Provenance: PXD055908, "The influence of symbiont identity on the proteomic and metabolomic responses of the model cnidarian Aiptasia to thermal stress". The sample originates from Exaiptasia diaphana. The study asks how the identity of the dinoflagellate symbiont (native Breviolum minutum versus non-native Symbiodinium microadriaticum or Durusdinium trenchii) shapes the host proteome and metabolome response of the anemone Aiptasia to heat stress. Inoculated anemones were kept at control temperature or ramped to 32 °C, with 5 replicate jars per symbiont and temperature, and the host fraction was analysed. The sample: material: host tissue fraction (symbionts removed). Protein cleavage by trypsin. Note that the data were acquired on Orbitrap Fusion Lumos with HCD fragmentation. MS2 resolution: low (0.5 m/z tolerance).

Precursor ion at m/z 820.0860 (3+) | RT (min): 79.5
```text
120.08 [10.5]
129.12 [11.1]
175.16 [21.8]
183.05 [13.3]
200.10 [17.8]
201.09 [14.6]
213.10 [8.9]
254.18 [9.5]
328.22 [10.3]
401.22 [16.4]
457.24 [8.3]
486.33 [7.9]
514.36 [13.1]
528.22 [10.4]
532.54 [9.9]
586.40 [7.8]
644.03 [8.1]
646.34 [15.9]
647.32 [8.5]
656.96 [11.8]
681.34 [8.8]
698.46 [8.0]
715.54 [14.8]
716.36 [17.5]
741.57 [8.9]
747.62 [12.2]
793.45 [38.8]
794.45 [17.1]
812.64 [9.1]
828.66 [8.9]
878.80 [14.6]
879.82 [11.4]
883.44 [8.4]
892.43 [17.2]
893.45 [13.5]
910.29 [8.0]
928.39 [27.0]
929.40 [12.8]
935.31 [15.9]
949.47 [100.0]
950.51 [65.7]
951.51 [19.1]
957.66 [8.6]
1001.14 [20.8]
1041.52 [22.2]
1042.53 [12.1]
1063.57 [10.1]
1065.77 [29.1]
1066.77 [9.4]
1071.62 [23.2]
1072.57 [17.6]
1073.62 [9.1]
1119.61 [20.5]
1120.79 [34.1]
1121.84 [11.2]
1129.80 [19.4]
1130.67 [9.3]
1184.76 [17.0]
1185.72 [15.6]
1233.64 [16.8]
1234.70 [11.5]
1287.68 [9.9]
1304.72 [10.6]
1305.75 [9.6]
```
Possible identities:
1. LSAEISDPDIIANGIGVFNELDR 0.99
Mods: none | Elemental formula: C107H172N28O38 | Mass error: -1.0 ppm | Matched intensity: 56% | Bond coverage: 13 of 22 | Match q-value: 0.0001
Annotation: 175.16: y(1) +R; 646.34: y(5); 793.45: y(6) +F; 892.43: y(7) +V; 949.47: y(8) +G; 1119.61: y(10) +GI; 1233.64: y(11) +N; 1304.72: y(12) +A; 1129.80: y(21)^2; 401.22: b(4); 716.36: b(7) +ISD; 928.39: b(9) +PD; 1041.52: b(10) +I; 1287.68: y(12)-17; 644.03: y(12)-18^2; 1120.79: y(21)-18^2; 183.05: b(2)-18; 254.18: b(3)-18; 910.29: b(9)-18; 486.33: a(5); 514.36: b(5) or y(4)-18; 120.08: imm(F); 647.32: y(5) isotope; 794.45: y(6) isotope; 950.51: y(8) isotope; 1042.53: b(10) isotope; 1234.70: y(11) isotope; 1305.75: y(12) isotope